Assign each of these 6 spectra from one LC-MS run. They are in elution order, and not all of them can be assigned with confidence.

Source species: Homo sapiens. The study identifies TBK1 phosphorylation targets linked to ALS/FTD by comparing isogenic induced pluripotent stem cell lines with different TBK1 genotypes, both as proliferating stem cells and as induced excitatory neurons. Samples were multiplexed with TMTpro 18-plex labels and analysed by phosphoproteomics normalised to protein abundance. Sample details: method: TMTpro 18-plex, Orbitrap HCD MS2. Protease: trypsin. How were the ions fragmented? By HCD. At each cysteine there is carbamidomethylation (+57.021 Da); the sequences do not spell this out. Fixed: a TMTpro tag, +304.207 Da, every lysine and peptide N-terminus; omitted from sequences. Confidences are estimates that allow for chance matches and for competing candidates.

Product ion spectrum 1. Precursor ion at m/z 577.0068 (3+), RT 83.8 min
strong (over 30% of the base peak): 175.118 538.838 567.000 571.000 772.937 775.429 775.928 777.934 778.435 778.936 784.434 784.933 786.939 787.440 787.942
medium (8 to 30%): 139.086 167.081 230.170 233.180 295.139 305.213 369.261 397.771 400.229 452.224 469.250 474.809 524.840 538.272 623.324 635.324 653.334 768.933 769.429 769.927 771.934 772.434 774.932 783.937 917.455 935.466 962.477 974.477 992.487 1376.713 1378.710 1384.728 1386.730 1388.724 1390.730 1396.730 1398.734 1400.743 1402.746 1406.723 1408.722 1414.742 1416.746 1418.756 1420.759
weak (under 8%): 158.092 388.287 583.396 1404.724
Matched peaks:
mz,ion
158.092,y(1)-NH3+
175.118,y(1)+
295.139,internal S[Dehydrated]PQ
305.213,tag ion
369.261,b(1)++
397.771,b(2)++
400.229,y(3)+
452.224,y(4)-NH3+
469.250,y(4)+
474.809,b(4)++
538.272,y(5)-H2O+
538.838,b(5)++
571.000,precursor-H2O+++
635.324,y(6)-H2O+
653.334,y(6)+
768.933,b(10)-H2O++
769.429,b(10)-NH3++
769.927,b(10)-NH3++ 13C
917.455,y(9)-H2O+
935.466,y(9)+
974.477,y(10)-H2O+
992.487,y(10)+
Match: KGPGQPSS[Dehydrated]PQR
Match confidence: 85%
Molecular formula: C63[13C]14H127N19[15N]4O21
Error: +3.3 ppm
From protein: CD2 antigen cytoplasmic tail-binding protein 2 (CD2BP2, O95400)
Measured neutral mass: 1727.999 Da
Residues whose order the peaks leave open: P3-G4, P6-S7, P9-Q10

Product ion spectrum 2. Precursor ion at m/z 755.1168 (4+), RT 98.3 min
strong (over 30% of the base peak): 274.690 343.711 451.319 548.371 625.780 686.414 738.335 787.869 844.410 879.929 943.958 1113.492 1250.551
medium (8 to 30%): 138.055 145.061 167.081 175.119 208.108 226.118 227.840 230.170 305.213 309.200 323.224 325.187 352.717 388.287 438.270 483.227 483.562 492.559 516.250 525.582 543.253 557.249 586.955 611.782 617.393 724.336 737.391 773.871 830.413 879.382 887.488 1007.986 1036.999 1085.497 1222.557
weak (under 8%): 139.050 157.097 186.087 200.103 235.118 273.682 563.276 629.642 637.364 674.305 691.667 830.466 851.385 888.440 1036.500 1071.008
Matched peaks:
mz,ion
305.213,tag ion
451.319,y(1)+
830.413,y(11)-NH3++
1085.497,y(16)-H2O++
Match: YPAGHGS[Phospho]ASESEHRSWARESK
Match confidence: 30%
Measured neutral mass: 3016.438 Da

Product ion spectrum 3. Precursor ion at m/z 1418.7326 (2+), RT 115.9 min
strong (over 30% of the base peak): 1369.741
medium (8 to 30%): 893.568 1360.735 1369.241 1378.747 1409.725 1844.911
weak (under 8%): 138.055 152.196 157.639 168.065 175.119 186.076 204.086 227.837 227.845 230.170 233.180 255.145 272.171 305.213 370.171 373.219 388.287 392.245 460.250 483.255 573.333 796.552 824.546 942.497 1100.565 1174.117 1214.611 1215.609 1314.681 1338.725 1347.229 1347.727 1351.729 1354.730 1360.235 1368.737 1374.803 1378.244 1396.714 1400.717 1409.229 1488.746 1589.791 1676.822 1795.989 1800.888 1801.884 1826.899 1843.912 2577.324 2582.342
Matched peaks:
mz,ion
175.119,y(1)+
255.145,y(2)-NH3+
272.171,y(2)+
305.213,tag ion
370.171,internal NGTP
373.219,y(3)+
392.245,b(1)+
460.250,y(4)+
483.255,internal PGSQL
573.333,y(5)+
796.552,a(2)+
824.546,b(2)+
893.568,b(3)-H3PO4+
942.497,y(9)+
1100.565,y(11)+
1214.611,y(12)+
1215.609,y(12)+ 13C
1368.737,precursor-H3PO4++
1369.241,precursor-H3PO4++ 13C
1369.741,precursor-H3PO4++ 13C2
1400.717,y(14)+
1826.899,y(19)-NH3+
1843.912,y(19)+
1844.911,y(19)+ 13C
Match: SKS[Phospho]PASTSSVNGTPGSQLSTPR as its M+2 isotope
Match confidence: 65%
Other candidates: SKS[Phospho]PASTSSVN[Deamidated]GTPGSQLSTPR as its M+1 isotope [30%]
Either deamidation, or the instrument picked a heavier isotope.
From protein: Serine/threonine-protein kinase DCLK1 (DCLK1, O15075)
Measured neutral mass: 2835.451 Da (M+2 peak)

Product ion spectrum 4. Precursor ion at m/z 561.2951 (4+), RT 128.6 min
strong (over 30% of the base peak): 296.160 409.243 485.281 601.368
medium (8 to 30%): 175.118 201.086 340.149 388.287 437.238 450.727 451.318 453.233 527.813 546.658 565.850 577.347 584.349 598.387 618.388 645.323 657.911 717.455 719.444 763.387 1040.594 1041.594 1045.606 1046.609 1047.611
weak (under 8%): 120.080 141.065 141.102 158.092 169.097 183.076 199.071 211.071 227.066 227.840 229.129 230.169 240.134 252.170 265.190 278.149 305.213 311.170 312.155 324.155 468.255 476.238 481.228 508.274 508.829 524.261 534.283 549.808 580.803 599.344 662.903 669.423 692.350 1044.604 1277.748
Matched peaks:
mz,ion
120.080,immonium F
305.213,tag ion
450.727,b(6)++
451.318,y(1)+
476.238,b(10)+++
524.261,b(7)++
534.283,b(2)+
580.803,b(8)++
598.387,y(2)+
645.323,b(9)++
669.423,y(3)+
692.350,b(4)+
763.387,b(5)+
Match: NN[Deamidated]GTAHFLEHM[Oxidation]AFK
Match confidence: 70%
Other candidates: N[Deamidated]NGTAHFLEHM[Oxidation]AFK [15%]
The doubt is over which residue is modified.
From protein: Mitochondrial-processing peptidase subunit beta (PMPCB, O75439)
Measured neutral mass: 2241.151 Da

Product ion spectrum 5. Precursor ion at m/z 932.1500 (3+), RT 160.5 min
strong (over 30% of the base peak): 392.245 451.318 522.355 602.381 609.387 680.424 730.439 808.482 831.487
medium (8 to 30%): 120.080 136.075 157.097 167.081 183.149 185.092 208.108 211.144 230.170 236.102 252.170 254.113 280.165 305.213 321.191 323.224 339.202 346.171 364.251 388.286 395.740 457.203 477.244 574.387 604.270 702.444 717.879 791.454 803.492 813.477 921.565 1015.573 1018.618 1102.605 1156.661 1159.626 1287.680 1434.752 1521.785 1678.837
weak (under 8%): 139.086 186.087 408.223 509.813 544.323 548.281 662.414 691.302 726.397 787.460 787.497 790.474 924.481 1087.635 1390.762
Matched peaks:
mz,ion
120.080,immonium F
157.097,internal PS-CO
167.081,internal PS-H2O
183.149,internal PL-CO
185.092,internal PS
186.087,internal GQ
211.144,internal PL
305.213,tag ion
339.202,internal PLQ
364.251,a(1)+
392.245,b(1)+
395.740,y(5)-H2O++
451.318,y(1)+
457.203,internal PSSGQ
509.813,y(7)++
522.355,y(2)+
544.323,y(8)-H3PO4++
574.387,a(3)+
602.381,b(3)+
604.270,internal PSSGQF
609.387,y(3)+
662.414,y(4)-H2O+
680.424,y(4)+
702.444,a(4)+
730.439,b(4)+
790.474,y(5)-H2O+
791.454,y(5)-NH3+
803.492,a(5)+
808.482,y(5)+
813.477,b(5)-H2O+
831.487,b(5)+
921.565,y(6)+
1015.573,b(7)+
1018.618,y(7)+
1087.635,y(8)-H3PO4+
1102.605,b(8)+
1159.626,b(9)+
1287.680,b(10)+
1434.752,b(11)+
1521.785,b(12)+
Match: SPLQTPSSGQFSSS[Phospho]PIQASAK as its M+1 isotope
Match confidence: 95%
Molecular formula: C106[13C]14H196N27[15N]4O42P
From protein: Protein aurora borealis (BORA, Q6PGQ7)
Measured neutral mass: 2793.428 Da (M+1 peak)
Residues whose order the peaks leave open: P2-L3, P6-S7, S13-S14

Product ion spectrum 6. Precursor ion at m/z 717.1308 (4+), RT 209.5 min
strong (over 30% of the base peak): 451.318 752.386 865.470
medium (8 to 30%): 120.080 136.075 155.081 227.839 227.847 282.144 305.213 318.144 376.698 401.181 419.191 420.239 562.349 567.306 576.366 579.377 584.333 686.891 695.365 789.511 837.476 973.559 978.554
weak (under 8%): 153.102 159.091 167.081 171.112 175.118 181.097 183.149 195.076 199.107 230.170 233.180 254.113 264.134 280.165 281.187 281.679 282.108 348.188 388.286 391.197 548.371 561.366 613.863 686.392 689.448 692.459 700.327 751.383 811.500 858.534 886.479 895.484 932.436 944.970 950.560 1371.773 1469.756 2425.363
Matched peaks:
mz,ion
120.080,immonium F
136.075,immonium Y
155.081,internal PG
171.112,internal GL
181.097,internal TP-H2O
199.107,internal TP
281.679,y(2)-NH3++
305.213,tag ion
318.144,internal PGY
419.191,internal PGYT
420.239,b(1)+
451.318,y(1)+
561.366,y(2)-H2O+
562.349,y(2)-NH3+
567.306,b(2)+
579.377,y(2)+
686.392,y(10)-H3PO4++
686.891,y(10)-H3PO4++ 13C
692.459,y(3)+
695.365,b(3)+
752.386,b(4)+
789.511,y(4)+
837.476,a(5)+
858.534,y(5)-H3PO4+
865.470,b(5)+
895.484,y(14)-H3PO4++
950.560,a(6)+
973.559,y(6)-H3PO4+
978.554,b(6)+
1371.773,y(10)-H3PO4+
1469.756,y(10)+
Match: DFQGLIPGYTPTTVDS[Phospho]PLQK
Match confidence: 98%
Molecular formula: C115[13C]14H204N25[15N]4O41P
Error: +2.9 ppm
From protein: Chromodomain-helicase-DNA-binding protein 7 (CHD7, Q9P2D1)
Measured neutral mass: 2864.494 Da
Specificity: one end was not made by the enzyme
Residues whose order the peaks leave open: P7-T10, P11-S16